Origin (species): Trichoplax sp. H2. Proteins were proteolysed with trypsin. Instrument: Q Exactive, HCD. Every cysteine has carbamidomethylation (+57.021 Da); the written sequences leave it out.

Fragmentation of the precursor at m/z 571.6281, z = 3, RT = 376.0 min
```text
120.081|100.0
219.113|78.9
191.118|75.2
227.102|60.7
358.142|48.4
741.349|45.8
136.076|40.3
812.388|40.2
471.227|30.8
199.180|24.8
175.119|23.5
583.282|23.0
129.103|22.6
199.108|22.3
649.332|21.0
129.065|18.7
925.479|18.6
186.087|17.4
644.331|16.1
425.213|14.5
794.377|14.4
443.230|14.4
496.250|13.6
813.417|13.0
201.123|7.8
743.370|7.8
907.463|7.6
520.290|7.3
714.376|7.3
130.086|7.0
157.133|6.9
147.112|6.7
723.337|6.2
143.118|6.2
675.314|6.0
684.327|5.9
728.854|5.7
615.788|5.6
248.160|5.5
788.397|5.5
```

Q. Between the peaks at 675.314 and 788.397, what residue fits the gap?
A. Measured gap 113.083 versus residue mass 113.084: a match to leucine or isoleucine (L/I).

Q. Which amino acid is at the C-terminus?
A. R, arginine.

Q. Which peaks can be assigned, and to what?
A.
  175.12 y1 +R
  425.21 y3 +YS
  496.25 y4 +A
  583.28 y5 +S
  684.33 y6 +T
  741.35 y7 +G
  812.39 y8 +A
  925.48 y9 +I
  219.11 b2 +AF
  675.31 b6
  788.40 b7 +I
  723.34 y7-H2O
  794.38 y8-H2O
  907.46 y9-H2O
  191.12 a2
  129.07 internal-AG
  199.11 internal-PE-CO
  227.10 internal-PE
  358.14 internal-PEM
  471.23 internal-PEMI
  120.08 imm(F)
  136.08 imm(Y)

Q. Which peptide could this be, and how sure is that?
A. AFVPEMIIAGTSAYSR
Confidence: firm, 99%
Close rivals: none close